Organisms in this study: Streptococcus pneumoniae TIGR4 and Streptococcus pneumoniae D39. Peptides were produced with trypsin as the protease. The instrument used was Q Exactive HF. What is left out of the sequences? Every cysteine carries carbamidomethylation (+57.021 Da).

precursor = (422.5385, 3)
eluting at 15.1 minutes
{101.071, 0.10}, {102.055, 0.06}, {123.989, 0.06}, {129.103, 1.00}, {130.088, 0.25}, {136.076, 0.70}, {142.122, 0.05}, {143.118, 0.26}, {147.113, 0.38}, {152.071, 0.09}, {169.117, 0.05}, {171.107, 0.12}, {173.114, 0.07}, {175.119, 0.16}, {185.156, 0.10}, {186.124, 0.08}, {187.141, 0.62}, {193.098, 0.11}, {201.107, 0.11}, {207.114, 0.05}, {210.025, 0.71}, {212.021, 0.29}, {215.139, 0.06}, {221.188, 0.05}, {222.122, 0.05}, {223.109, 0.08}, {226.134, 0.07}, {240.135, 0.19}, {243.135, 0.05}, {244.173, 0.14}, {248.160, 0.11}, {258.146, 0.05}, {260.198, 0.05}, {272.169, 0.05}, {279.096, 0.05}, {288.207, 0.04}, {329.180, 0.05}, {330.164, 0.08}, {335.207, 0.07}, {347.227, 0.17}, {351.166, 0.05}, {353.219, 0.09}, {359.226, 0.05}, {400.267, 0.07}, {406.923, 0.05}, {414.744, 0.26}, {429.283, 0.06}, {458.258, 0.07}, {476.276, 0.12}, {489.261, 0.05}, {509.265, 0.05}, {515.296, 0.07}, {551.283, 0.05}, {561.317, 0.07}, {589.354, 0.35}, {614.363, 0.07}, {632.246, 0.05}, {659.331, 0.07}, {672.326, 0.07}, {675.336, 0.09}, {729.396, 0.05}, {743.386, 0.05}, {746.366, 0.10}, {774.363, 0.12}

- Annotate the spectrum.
  y1-H2O at 129.10; y1-NH3 at 130.09; imm Y at 136.08; y1 at 147.11; a2 at 187.14; b2 at 215.14; b4 at 329.18; y4 at 429.28; y6 at 659.33; y7 at 774.36

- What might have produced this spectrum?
  TLGGYDDDGKPK
Estimated probability: 98%
Alternatives: n/a

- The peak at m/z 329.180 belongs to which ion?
  The identity of the m/z 329.180 peak is b4: the first 4 residues (TLGG), charge 1+.

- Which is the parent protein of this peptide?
  Cell wall-associated serine protease PrtA (prtA, A0A0H2ZRA8, Streptococcus pneumoniae), residues 964 to 975.